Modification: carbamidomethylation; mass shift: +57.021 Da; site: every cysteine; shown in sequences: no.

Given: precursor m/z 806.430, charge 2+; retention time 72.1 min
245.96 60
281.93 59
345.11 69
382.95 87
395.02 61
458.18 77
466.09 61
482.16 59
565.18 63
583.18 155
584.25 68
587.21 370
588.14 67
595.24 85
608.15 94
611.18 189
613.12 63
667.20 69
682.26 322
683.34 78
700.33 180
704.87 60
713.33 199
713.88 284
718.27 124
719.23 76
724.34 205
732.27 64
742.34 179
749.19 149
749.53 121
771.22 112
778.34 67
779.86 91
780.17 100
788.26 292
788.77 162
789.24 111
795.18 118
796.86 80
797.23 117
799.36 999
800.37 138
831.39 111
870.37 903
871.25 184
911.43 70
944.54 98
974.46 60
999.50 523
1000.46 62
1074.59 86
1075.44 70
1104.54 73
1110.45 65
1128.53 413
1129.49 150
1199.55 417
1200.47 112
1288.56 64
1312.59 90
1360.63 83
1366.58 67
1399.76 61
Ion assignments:
  245.96 y2 +AR
  345.11 y3 +V
  458.18 y4 +L
  587.21 y5 +E
  799.36 y7 +PD
  870.37 y8 +A
  999.50 y9 +E
  1128.53 y10 +E
  1199.55 y11 +A
  1312.59 y12 +I
  1399.76 y13 +S
  700.33 y13 2+
  742.34 b7
  1366.58 b13
  1110.45 y10-H2O
  595.24 b6-H2O
  724.34 b7-H2O
  797.23 parent-H2O 2+
  588.14 y5 M+1
  800.37 y7 M+1
  871.25 y8 M+1
  1000.46 y9 M+1
  1129.49 y10 M+1
  1200.47 y11 M+1
Peptide: VLSIAEEAPDELVAR (confidence 0.99)
Modifications: none
Monoisotopic mass: 1610.8516 Da
Intensity explained: 56%
Bond coverage: 11 of 14
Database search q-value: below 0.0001
Protein: GntR family transcriptional regulator (HFO42_29715, A0AAJ1AET6)
Residues: 107-121
Precursor neutral mass: 1610.845 Da
Order taken from the database: V1-L2, P9-D10, A14-R15

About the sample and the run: In terms of species, the sample is from Rhizobium cf. leguminosarum. Sample conditions: material: whole cell lysate; treatment: sulfoquinovose. Enzyme used for proteolysis: trypsin. Instrument: LTQ Orbitrap Elite (fragmentation by CID). Expect fragment mass errors of up to 0.5 m/z.